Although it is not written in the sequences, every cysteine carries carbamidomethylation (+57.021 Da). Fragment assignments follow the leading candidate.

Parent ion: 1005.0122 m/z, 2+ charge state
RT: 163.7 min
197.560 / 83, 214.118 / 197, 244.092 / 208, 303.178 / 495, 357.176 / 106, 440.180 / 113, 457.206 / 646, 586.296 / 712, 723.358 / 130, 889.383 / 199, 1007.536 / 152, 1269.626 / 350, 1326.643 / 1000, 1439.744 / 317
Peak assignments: y2 at 303.178, y5 at 586.296, y8 at 889.383, y12 at 1269.626, y13 at 1326.643, y14 at 1439.744, b2 at 214.118, b4 at 457.206, b4-17 at 440.180, b7-17 at 723.358, int(NE) at 244.092, int(NEI) at 357.176
Proposed sequence: NVNEILGPAVIGMDPADQR
Match probability: 99%
Intensity explained: 95% | Cleavages seen: 8 of 18 | Order not shown by the fragments: N1-V2, N3-E4, P8-I11, G12-D14, P15-D17, Q18-R19

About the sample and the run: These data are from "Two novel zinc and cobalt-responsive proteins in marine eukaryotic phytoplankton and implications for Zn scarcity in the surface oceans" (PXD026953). The study asks how marine diatoms respond at the proteome level to scarce zinc and cobalt, and identifies two Zn/Co responsive proteins (ZCRP-A and ZCRP-B). In this dataset, Thalassiosira pseudonana cultures grown with added zinc (no cobalt) or with a range of added cobalt (no zinc) were analysed by label-free global proteomics. Sample conditions: organism: Thalassiosira pseudonana; strain: CCMP1335; material: whole cells; treatment: zinc added (no cobalt); time: log phase; medium: EDTA-buffered trace metal seawater medium. The peptides result from digestion with trypsin. Instrument: Q Exactive.